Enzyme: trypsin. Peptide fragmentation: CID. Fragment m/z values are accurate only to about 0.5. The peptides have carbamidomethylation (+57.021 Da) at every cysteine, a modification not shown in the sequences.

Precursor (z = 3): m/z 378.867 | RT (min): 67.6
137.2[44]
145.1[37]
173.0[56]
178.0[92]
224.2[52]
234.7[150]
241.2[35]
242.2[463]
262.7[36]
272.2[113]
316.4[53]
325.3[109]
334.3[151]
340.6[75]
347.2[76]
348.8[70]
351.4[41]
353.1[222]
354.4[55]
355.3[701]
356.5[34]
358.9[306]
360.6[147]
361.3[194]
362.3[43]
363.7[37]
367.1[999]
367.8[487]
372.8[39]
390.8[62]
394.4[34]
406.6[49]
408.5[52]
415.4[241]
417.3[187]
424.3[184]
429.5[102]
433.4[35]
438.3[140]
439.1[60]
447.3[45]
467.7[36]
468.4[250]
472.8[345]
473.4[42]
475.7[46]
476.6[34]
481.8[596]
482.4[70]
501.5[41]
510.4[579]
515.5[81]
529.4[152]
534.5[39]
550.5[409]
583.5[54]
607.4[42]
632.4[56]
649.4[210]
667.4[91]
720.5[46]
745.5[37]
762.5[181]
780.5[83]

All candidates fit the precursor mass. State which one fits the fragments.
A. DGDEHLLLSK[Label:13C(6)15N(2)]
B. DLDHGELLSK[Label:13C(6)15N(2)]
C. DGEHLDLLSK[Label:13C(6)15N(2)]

(C)
b and y ions that find a matching peak: 15 for A, 12 for B and 17 for C.

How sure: confident, 99%
Assigned peaks: [(242.2, "y2"), (355.3, "y3"), (468.4, "y4"), (234.7, "y4^2+"), (583.5, "y5"), (348.8, "y6^2+"), (417.3, "y7^2+"), (481.8, "y8^2+"), (510.4, "y9^2+"), (173.0, "b2"), (667.4, "b6"), (334.3, "b6^2+"), (780.5, "b7"), (390.8, "b7^2+"), (447.3, "b8^2+"), (137.2, "y1-H2O"), (224.2, "y2-H2O"), (649.4, "b6-H2O"), (325.3, "b6-H2O^2+"), (438.3, "b8-H2O^2+"), (145.1, "a2"), (356.5, "y3 13C")]